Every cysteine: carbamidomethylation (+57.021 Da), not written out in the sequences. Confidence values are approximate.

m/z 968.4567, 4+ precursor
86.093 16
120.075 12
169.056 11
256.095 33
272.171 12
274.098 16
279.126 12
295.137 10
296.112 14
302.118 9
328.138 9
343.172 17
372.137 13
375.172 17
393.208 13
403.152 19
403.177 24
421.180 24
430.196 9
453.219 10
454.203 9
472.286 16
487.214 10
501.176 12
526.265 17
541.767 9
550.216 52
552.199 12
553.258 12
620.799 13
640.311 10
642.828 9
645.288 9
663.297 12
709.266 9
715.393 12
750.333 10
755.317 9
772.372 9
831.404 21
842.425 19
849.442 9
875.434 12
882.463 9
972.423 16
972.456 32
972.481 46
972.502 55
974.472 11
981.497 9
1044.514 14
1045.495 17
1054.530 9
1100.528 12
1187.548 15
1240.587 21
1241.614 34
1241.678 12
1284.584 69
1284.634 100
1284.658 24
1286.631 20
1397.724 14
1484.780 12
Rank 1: [Acetyl]-SGSFELSVQDLNDLLSDGSGCYSLPSQPCNEVTPR
Conf.: 90%
Lower-ranked matches: none
Modifications: acetylation on the N-terminus
Mass error: +15.9 ppm
Matched intensity: 27%
Bond coverage: 9 of 34
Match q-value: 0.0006
Observed mass: 3869.798 Da
Ion assignments: {"256.095": "b3-H2O+", "272.171": "y2+", "430.196": "internal SVQD", "472.286": "y4+", "501.176": "internal PCNE", "550.216": "b5+", "645.288": "b6-H2O+", "663.297": "b6+", "750.333": "b7+", "831.404": "b8-H2O+", "972.456": "y8+", "1100.528": "y9+", "1187.548": "y10+", "1284.584": "y11+"}

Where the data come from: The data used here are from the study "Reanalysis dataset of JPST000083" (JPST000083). The sample comes from Homo sapiens. Experimental condition: strain: 414C2 induced pluripotent stem cell line; material: cells. The sample was digested using trypsin. These spectra were measured on TripleTOF 5600.